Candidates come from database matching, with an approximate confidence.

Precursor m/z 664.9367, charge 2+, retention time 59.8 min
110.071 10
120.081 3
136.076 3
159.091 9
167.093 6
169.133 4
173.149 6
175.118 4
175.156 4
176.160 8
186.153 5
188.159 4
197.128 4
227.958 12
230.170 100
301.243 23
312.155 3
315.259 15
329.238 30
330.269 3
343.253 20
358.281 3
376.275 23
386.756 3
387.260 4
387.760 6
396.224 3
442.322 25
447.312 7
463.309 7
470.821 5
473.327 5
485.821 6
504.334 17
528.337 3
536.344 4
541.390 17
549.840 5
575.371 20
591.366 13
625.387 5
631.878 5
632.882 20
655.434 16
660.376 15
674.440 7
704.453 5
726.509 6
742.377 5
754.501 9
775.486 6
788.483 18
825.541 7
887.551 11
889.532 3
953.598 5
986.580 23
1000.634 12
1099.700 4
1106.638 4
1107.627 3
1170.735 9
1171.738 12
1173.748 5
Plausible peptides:
1) [TMT6plex]-VIVNVAGAK[TMT6plex], 0.99
Elemental formula: C55[13C]8H111N13[15N]2O15; Precursor mass error: -0.4 ppm; Cleavages seen: 8 of 8; Protein match: Bifunctional glutamate/proline--tRNA ligase (GluProRS, P28668); Residues: 522-530; Taxon: Drosophila melanogaster; Neutral mass: 1327.859 Da; Residues the ladder does not order: none
Identified fragments:
* 230.170 = intact tag
* 301.243 = a1+
* 329.238 = b1+
* 376.275 = y1+
* 442.322 = b2+
* 447.312 = y2+
* 504.334 = y3+
* 541.390 = b3+
* 575.371 = y4+
* 655.434 = b4+
* 674.440 = y5+
* 726.509 = a5+
* 754.501 = b5+
* 788.483 = y6+
* 825.541 = b6+
* 887.551 = y7+
* 953.598 = b8+
* 1000.634 = y8+

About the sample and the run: Sample origin: Drosophila melanogaster. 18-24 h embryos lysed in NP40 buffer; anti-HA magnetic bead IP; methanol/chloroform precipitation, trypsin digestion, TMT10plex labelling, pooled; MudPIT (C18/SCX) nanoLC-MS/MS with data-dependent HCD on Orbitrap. Recorded for this sample: material: embryos; time: 18-24 h after egg laying; extract: anti-HA immunoprecipitation; mixed conditions: BRWD3-HA IP and Oregon-R control IP, 3 replicates each. The proteins underwent trypsin digestion. The fragmentation method was HCD, and the measurements were made on Orbitrap Fusion.